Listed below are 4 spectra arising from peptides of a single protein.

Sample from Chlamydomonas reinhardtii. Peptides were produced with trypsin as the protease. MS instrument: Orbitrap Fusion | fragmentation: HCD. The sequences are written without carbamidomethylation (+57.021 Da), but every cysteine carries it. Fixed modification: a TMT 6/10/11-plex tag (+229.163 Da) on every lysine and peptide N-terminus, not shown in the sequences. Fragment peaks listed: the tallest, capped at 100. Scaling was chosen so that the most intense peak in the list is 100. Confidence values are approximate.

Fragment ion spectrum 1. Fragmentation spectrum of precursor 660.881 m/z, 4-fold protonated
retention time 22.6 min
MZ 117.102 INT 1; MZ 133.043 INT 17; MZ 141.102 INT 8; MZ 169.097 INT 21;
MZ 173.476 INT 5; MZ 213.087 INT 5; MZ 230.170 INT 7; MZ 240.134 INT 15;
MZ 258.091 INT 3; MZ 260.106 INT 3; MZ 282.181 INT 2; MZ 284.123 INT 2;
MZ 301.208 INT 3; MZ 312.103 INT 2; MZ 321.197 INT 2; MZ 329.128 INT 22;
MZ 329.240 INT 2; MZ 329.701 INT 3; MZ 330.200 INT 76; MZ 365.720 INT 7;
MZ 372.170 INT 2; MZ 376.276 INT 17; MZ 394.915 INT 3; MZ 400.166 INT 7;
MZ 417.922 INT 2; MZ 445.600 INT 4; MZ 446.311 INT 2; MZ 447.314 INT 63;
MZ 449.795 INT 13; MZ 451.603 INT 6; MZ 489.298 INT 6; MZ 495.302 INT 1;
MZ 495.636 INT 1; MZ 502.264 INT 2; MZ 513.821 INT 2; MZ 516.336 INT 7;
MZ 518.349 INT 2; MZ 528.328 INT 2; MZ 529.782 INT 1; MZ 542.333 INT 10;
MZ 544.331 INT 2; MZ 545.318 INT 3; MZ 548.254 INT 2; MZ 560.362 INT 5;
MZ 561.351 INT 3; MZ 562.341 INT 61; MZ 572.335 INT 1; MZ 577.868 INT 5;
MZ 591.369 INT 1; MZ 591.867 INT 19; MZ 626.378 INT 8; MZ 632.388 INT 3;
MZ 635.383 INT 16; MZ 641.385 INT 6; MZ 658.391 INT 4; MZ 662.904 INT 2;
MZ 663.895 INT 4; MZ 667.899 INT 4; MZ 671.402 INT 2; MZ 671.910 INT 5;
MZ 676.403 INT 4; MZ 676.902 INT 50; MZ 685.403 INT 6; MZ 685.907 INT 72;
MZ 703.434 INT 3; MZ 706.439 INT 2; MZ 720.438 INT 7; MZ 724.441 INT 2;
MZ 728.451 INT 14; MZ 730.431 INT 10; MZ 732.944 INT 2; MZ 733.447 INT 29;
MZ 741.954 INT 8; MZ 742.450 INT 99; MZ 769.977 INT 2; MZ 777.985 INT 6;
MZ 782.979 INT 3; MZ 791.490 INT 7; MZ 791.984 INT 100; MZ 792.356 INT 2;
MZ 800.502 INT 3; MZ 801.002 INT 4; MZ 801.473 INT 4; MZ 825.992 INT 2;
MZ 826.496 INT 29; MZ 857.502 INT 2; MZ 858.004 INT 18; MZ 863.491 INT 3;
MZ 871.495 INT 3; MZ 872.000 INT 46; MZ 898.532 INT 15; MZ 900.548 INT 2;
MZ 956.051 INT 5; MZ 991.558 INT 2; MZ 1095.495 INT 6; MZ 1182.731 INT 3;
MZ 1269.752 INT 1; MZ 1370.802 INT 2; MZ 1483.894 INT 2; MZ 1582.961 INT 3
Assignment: VKPDQGVSTLVCPAAPN[Deamidated]AK
Est. probability: 0.99
Marked peaks:
133.043	imm. C(cam)
141.102	internal PA-CO
169.097	internal PA
213.087	internal PD
230.170	intact tag
240.134	internal PAA
258.091	internal CP
260.106	internal VC
284.123	internal APN[Deamidated]
329.128	internal CPA
329.240	b1
330.200	y4^2
365.720	y5^2
376.276	y1
400.166	internal CPAA
447.314	y2
449.795	b4^2
513.821	b5^2
529.782	y8^2
542.333	b6^2
544.331	y3-H2O
545.318	y3-NH3
562.341	y3
591.867	b7^2
626.378	b8-H2O^2
635.383	b8^2
641.385	y4-H2O
676.902	b9-H2O^2
685.907	b9^2
730.431	y5
733.447	b10-H2O^2
742.450	b10^2
782.979	b11-H2O^2
791.984	b11^2
801.473	y6
863.491	b12-NH3^2
872.000	b12^2
956.051	b14^2
991.558	b15^2
1182.731	b7
1269.752	b8
1370.802	b9
1483.894	b10
1582.961	b11

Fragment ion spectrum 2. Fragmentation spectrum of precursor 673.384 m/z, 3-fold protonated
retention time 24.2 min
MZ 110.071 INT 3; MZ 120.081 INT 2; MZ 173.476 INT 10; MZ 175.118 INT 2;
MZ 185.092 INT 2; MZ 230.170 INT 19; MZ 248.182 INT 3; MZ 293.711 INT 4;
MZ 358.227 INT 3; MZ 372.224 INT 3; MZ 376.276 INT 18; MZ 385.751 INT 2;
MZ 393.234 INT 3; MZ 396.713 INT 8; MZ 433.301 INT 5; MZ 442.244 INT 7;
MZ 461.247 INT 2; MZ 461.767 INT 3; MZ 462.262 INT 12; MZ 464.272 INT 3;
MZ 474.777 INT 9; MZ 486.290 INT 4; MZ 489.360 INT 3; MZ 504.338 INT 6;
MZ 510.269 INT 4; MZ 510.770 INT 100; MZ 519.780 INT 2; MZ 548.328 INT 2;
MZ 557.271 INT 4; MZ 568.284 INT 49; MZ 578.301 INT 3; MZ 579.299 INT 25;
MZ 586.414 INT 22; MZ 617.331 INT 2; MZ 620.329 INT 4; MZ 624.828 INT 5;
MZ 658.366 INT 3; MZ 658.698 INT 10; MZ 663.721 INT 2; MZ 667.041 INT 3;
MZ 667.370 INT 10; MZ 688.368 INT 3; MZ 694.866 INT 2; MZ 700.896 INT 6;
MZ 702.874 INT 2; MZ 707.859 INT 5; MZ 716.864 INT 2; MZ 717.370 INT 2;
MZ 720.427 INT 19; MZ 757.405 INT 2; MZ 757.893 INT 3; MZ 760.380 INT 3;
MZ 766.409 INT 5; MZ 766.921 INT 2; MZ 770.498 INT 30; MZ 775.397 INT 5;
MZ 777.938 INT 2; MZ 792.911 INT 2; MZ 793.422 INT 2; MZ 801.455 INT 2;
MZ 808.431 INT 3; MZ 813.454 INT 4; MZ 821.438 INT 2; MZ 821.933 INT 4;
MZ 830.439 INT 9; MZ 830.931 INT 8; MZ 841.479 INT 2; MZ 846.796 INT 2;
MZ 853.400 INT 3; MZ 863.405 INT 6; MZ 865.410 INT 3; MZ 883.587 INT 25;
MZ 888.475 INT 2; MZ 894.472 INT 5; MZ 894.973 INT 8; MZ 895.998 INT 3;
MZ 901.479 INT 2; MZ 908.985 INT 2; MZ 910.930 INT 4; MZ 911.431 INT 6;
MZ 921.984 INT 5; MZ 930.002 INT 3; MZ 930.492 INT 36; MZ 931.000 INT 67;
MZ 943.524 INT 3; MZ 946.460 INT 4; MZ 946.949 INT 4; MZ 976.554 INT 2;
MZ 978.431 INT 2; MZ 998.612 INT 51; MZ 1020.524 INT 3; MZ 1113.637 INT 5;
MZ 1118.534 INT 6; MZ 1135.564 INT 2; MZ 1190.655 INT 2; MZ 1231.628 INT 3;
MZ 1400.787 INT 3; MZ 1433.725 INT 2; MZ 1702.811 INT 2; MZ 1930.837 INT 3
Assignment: YADGRLN[Deamidated]DLPSPIK
Est. probability: 0.99
Marked peaks:
185.092	internal PS
230.170	intact tag
293.711	y3^2
376.276	y1
385.751	y5^2
393.234	b1
396.713	b5^2
442.244	internal DGRL
464.272	b2
489.360	y2
510.770	b7^2
568.284	b8^2
579.299	b3
586.414	y3
624.828	b9^2
707.859	b11-H2O^2
716.864	b11^2
717.370	b11^2 iso1
720.427	y11^2
770.498	y5
775.397	b5-NH3
777.938	y12^2
813.454	y13^2
821.933	b13^2
883.587	y6
888.475	b6-NH3
998.612	y7
1020.524	b7
1113.637	y8
1118.534	b8-NH3
1135.564	b8
1231.628	b9-NH3

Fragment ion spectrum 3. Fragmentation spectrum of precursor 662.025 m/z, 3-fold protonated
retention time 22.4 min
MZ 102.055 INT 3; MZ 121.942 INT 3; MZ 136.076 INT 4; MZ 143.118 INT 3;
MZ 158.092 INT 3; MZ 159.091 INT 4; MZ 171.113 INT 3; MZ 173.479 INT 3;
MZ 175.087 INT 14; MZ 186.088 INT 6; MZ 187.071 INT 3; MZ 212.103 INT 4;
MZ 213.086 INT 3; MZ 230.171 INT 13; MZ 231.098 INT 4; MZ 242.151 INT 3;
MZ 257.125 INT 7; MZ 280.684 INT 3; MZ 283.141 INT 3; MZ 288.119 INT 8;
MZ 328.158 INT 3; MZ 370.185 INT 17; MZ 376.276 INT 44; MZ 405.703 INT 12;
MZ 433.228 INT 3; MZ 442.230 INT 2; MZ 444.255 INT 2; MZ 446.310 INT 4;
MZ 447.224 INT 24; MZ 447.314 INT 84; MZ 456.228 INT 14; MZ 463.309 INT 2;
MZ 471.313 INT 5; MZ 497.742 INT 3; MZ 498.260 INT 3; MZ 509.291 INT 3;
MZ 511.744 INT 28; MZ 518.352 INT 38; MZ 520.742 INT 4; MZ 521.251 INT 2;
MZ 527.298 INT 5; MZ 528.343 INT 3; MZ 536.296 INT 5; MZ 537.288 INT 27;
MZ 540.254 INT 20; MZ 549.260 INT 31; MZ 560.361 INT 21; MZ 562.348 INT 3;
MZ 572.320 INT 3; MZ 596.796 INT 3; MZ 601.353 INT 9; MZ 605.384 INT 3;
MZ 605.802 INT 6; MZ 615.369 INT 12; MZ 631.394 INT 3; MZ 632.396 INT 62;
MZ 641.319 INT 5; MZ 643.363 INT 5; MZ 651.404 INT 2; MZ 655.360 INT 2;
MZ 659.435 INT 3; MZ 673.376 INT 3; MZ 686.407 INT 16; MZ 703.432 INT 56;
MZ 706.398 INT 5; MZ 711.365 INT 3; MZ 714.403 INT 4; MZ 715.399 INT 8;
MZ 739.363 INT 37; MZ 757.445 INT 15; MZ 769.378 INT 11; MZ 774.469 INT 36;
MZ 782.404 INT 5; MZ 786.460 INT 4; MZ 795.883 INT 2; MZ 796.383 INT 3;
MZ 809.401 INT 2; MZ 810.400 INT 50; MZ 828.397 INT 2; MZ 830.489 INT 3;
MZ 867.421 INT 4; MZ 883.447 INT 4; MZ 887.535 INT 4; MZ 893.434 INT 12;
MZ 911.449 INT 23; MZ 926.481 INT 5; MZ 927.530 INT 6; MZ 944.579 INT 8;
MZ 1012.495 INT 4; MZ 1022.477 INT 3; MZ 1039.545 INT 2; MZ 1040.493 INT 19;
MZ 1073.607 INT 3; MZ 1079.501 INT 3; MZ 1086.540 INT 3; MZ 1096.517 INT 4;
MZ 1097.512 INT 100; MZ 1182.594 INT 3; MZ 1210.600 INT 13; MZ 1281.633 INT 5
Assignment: GSYW[Oxidation]ATEGLAANAAK
Est. probability: 0.90
Marked peaks:
102.055	imm. E
136.076	imm. Y
143.118	internal GL-CO
158.092	internal AN-CO
159.091	imm. W
171.113	internal GL
186.088	internal AN
187.071	internal EG
213.086	internal TE-H2O
230.171	intact tag
231.098	internal TE
242.151	internal GLA
257.125	internal AAN
288.119	internal TEG
376.276	y1
447.314	y2
509.291	a3
518.352	y3
537.288	b3
615.369	y4-NH3
632.396	y4
686.407	y5-NH3
703.432	y5
711.365	a4
739.363	b4
757.445	y6-NH3
774.469	y6
782.404	a5
810.400	b5
883.447	a6
893.434	b6-H2O
911.449	b6
944.579	y8
1012.495	a7
1022.477	b7-H2O
1040.493	b7
1079.501	b8-H2O
1097.512	b8
1210.600	b9
1281.633	b10

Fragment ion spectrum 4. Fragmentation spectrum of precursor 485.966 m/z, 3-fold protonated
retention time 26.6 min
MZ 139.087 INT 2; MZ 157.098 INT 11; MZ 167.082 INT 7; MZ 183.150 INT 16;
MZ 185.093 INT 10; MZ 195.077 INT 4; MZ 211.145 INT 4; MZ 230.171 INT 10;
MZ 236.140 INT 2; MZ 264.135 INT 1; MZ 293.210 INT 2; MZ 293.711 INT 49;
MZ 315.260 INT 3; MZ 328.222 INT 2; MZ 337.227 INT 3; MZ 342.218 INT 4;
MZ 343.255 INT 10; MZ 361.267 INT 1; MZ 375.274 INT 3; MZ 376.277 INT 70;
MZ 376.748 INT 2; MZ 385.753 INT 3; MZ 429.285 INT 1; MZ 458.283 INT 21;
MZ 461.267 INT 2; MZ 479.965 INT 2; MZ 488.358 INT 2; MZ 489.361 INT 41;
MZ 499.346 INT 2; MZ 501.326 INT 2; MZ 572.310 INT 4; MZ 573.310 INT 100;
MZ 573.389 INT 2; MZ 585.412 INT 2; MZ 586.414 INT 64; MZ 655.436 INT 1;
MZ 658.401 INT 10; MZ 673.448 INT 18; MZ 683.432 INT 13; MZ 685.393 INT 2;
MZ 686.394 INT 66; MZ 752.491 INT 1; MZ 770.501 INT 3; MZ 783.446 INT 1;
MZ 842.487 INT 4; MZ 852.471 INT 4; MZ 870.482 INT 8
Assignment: LN[Deamidated]DLPSPIK
Est. probability: 0.99
Marked peaks:
157.098	internal PS-CO
167.082	internal PS-H2O
183.150	internal LP-CO
185.093	internal PS
211.145	internal LP
230.171	intact tag
293.711	y3^2
315.260	a1
328.222	y4-H2O^2
337.227	y4^2
343.255	b1
376.277	y1
376.748	y5-H2O^2
385.753	y5^2
458.283	b2
479.965	parent-H2O^3
489.361	y2
573.310	b3
586.414	y3
655.436	y4-H2O
658.401	a4
673.448	y4
686.394	b4
752.491	y5-H2O
770.501	y5
783.446	b5
842.487	a6
852.471	b6-H2O
870.482	b6

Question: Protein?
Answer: Hydroxyproline-rich cell wall protein (CHLRE_16g693500v5, A0A2K3CSG2).

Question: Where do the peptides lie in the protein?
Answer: GSYWATEGLAANAAK (79-93), YADGRLNDLPSPIK (149-162), LNDLPSPIK (154-162), VKPDQGVSTLVCPAAPNAK (163-181).

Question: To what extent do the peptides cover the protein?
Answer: The sequence coverage is 48 of 421 residues, equal to 11%.